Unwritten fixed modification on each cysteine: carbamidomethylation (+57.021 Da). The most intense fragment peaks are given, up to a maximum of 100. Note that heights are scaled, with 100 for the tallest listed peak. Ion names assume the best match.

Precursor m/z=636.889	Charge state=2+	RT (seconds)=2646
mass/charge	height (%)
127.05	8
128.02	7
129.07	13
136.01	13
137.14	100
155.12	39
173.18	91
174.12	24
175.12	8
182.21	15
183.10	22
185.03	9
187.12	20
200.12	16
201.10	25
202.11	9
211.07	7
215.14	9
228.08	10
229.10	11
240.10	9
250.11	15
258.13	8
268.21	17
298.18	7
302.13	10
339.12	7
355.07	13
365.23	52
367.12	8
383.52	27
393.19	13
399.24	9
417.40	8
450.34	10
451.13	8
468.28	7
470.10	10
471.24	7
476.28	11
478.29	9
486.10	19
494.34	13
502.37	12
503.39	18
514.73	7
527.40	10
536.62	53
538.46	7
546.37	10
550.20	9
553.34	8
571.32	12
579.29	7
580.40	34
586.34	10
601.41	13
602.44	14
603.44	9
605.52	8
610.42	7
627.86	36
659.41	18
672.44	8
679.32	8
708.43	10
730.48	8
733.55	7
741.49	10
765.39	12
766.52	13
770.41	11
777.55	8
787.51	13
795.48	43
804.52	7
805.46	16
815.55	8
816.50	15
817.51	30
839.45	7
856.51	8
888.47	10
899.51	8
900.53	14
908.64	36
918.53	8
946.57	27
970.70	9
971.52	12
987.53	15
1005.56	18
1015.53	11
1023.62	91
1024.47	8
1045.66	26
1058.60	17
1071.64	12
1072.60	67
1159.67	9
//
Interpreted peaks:
155.12	y1 +K[+8.0142]
268.21	y2 +L
494.34	y4 +EP
708.43	y6 +TI
795.48	y7 +S
908.64	y8 +L
1023.62	y9 +D
1159.67	y10 +K[+8.0142]
580.40	y10++
250.11	b2 +IK[+8.0142]
478.29	b4 +DL
1005.56	b9
137.14	y1-H2O
476.28	y4-H2O
777.55	y7-H2O
987.53	b9-H2O
450.34	a4
365.23	y3 or b3
627.86	precursor-H2O++
1024.47	y9 13C
Rank 1: IK[+8.0142]DLSTIEPLK[+8.0142]
Confidence: 0.50
Not ruled out: LK[+8.0142]DISTLEPLK[+8.0142], probability 0.50
Neutral mass: 1271.763 Da

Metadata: The specimen is from Homo sapiens. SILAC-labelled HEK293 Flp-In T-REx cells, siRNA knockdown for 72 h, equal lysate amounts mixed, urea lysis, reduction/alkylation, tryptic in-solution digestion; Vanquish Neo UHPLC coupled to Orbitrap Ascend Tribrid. Experimental condition: strain: HEK293 Flp-In T-REx; material: whole cell lysate; medium: SILAC DMEM high glucose with 10% dialyzed FBS; time: 72 h after siRNA transfection; silac mix: TRABD siRNA versus non-targeting siRNA. Peptides were generated by digestion with trypsin. Instrument: Orbitrap Ascend (fragmentation by HCD). MS2 resolution: low (0.5 m/z tolerance).